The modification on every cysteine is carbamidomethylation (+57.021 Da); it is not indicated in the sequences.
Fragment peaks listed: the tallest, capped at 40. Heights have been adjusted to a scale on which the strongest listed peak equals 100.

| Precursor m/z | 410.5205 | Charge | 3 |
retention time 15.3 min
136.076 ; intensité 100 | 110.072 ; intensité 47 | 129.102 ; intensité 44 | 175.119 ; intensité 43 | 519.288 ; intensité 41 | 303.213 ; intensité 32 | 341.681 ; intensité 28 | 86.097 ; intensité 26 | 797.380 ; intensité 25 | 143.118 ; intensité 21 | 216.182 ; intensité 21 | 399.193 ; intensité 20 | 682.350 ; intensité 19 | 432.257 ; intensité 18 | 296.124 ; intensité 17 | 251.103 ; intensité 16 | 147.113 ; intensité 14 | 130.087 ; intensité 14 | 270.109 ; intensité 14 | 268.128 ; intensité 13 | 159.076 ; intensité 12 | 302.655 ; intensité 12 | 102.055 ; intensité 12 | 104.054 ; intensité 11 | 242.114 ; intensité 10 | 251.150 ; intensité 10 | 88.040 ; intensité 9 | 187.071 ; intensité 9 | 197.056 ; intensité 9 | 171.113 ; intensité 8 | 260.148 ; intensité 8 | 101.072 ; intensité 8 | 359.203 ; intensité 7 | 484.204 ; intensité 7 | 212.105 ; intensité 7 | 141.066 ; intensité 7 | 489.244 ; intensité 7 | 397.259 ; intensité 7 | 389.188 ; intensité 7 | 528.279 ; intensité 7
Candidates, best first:
  M[Oxidation]DAVDYSEKR	confident
Modifications: oxidation on M1; Calculated mass: 1228.5394 Da; Error: +0.2 ppm; Measured neutral mass: 1228.540 Da
Ions assigned: immonium Y at 136.08; y(1) at 175.12; y(4) at 519.29; y(2) at 303.21; y(5)^2+ at 341.68; y(6) at 797.38; internal AV-CO at 143.12; y(6)^2+ at 399.19; y(5) at 682.35; y(3) at 432.26; internal YS at 251.10; b(3)-CH4SO at 270.11; internal DA-CO at 159.08; immonium E at 102.06; immonium M at 104.05; immonium D at 88.04; internal DA at 187.07; internal AV at 171.11; y(4)^2+ at 260.15; b(5)-CH4SO at 484.20; precursor-CH4SO^3+ at 389.19

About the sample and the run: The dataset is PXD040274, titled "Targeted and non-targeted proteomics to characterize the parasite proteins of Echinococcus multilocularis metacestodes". Sample from Echinococcus multilocularis. Recorded for this sample: material: metacestode vesicle tissue; method: nanoLC C18, Q Exactive, data-dependent label-free. Protease used: trypsin. The data were collected using HCD fragmentation.